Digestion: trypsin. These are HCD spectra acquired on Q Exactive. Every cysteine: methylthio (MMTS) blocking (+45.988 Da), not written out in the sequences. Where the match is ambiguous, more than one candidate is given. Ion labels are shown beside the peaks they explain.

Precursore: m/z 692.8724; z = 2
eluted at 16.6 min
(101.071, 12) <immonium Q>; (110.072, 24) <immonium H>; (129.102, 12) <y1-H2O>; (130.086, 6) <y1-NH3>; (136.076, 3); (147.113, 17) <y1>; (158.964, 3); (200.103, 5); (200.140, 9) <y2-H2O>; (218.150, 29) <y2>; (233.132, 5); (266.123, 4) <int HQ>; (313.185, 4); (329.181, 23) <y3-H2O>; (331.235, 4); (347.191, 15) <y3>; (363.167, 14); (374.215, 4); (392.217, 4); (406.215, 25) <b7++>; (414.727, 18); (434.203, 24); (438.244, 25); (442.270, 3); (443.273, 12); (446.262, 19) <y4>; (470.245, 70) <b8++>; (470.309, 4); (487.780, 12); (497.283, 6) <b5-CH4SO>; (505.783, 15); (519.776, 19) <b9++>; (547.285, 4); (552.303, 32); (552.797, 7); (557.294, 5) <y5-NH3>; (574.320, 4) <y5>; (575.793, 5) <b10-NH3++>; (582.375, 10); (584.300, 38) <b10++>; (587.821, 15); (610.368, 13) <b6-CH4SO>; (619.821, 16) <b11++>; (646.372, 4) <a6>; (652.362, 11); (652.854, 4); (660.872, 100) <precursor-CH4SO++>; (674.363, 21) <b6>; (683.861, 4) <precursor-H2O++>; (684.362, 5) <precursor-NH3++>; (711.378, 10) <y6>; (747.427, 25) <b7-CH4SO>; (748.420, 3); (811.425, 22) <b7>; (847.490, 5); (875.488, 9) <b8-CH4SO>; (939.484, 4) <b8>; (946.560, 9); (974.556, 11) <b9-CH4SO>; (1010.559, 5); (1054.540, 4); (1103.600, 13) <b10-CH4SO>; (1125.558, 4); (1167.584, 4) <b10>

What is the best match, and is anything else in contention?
{"RTGM(ox)VIHQVEAK": "99%"}

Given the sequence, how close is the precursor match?
The m/z should be 692.8719 in theory, so the error is +0.7 ppm.